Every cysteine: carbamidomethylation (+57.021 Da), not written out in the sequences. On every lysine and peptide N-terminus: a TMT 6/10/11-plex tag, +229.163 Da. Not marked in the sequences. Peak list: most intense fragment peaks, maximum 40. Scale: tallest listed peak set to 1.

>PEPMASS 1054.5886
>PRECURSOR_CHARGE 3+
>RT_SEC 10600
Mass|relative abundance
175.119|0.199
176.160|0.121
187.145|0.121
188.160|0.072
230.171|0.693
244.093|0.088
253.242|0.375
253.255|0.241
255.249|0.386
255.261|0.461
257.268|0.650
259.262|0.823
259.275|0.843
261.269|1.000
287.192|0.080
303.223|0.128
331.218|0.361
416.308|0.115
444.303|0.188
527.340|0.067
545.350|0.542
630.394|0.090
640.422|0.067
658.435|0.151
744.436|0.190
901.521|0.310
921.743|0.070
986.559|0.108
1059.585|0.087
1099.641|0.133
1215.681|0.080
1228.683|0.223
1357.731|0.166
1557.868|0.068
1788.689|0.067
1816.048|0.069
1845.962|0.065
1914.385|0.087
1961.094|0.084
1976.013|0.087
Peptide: TLTIQDTGVGMTKEEIIENLGTIAR, confident
Mods: only the fixed ones | Mass error: +0.7 ppm | Matched intensity: 41% | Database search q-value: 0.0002 | Species: Mytilus galloprovincialis | Residues whose order the peaks leave open: Q5-D6, T7-G8, V9-G10, T12-K13, I17-E18, L20-A24
Interpreted peaks: 230.171 -> tag ion, 545.350 -> b3+, 331.218 -> b1+, 901.521 -> b6+, 1228.683 -> y11+, 175.119 -> y1+, 744.436 -> y7+, 444.303 -> b2+, 1357.731 -> y12+, 658.435 -> b4+, 1099.641 -> y10+, 303.223 -> a1+, 416.308 -> a2+, 986.559 -> y9+, 630.394 -> y6+, 1059.585 -> b8+, 1215.681 -> b10+, 1816.048 -> y14+, 640.422 -> b4-H2O+, 527.340 -> b3-H2O+

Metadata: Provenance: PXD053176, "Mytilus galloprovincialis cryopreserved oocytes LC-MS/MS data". Organism(s): Mytilus galloprovincialis. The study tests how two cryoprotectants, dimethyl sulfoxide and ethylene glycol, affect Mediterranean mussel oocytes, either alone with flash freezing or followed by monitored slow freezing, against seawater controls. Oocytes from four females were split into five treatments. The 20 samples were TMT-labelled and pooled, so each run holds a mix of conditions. Sample conditions: material: oocytes; multiplexed conditions: seawater control, DMSO 1.5 M, ethylene glycol 1.5 M, each cryoprotectant with flash freezing or monitored slow freezing; fraction: 6. Peptides were produced with trypsin as the protease. Instrument = LTQ Orbitrap Elite.